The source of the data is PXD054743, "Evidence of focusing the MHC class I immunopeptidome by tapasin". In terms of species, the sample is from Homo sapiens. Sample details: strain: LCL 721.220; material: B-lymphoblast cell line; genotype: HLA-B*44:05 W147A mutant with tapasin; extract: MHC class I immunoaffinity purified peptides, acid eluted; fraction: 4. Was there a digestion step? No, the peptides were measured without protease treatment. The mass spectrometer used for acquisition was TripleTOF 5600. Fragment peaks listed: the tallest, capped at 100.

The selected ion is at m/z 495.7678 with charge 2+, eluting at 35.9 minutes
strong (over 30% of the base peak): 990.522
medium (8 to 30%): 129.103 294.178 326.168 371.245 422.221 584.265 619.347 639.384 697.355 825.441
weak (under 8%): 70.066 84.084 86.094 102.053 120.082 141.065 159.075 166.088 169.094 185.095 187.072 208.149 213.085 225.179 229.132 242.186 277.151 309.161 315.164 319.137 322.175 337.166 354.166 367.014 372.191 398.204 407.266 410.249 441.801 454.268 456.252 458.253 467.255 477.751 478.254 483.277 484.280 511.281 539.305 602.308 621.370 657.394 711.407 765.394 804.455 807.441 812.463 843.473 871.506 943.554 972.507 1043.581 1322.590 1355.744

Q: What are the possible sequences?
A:
#1 GEGKPDLKF (near certain)

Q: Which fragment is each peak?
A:
166.088: y1
294.178: y2
407.266: y3
619.347: y5
804.455: y7
467.255: y8^2
187.072: b2
372.191: b4
584.265: b6
697.355: b7
825.441: b8
277.151: y2-17
602.308: y5-17
458.253: y8-18^2
354.166: b4-18
807.441: b8-18
159.075: a2
990.522: p
315.164: EGK internal
326.168: PDL internal
398.204: GKPD internal
454.268: KPDL internal
70.066: immonium P
86.094: immonium L/I
102.053: immonium E
120.082: immonium F

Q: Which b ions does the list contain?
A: b2, b4, b6, b7 and b8.